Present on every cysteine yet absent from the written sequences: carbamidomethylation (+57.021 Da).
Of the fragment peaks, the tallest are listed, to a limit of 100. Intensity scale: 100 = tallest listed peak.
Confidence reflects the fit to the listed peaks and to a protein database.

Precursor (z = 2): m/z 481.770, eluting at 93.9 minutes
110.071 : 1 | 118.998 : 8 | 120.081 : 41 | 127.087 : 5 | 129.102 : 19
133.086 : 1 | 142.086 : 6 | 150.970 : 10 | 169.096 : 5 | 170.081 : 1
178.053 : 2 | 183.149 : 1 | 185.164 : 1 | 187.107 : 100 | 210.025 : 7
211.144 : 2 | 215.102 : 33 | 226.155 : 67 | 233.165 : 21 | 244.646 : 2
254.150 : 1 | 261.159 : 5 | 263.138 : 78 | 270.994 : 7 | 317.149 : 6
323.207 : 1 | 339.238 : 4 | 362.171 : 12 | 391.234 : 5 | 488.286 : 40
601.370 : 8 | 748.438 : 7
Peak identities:
120.081  immonium F
183.149  internal-IP-CO
187.107  a_2
211.144  internal-IP
215.102  b_2
226.155  internal-PK
233.165  internal-FI-CO
244.646  y_4²⁺
261.159  internal-FI
263.138  y_2
323.207  internal-PKP
339.238  internal-IPK
362.171  b_3
391.234  y_3
488.286  y_4
601.370  y_5
748.438  y_6
Interpretation: DVFIPKPF (very strong, 99%)
Mods: none
Elemental formula: C49H71N9O11
Share of listed intensity explained: 84%
Protein match: TAR DNA-binding protein 43 (TARDBP, Q13148)
Species: Homo sapiens
Measured neutral mass: 961.525 Da

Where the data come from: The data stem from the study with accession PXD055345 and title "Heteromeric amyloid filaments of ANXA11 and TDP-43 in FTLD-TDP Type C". The origin of the sample is Homo sapiens. The peptides come from proteins digested with chymotrypsin. The measurements used Q Exactive Plus as the mass spectrometer and HCD for fragmentation.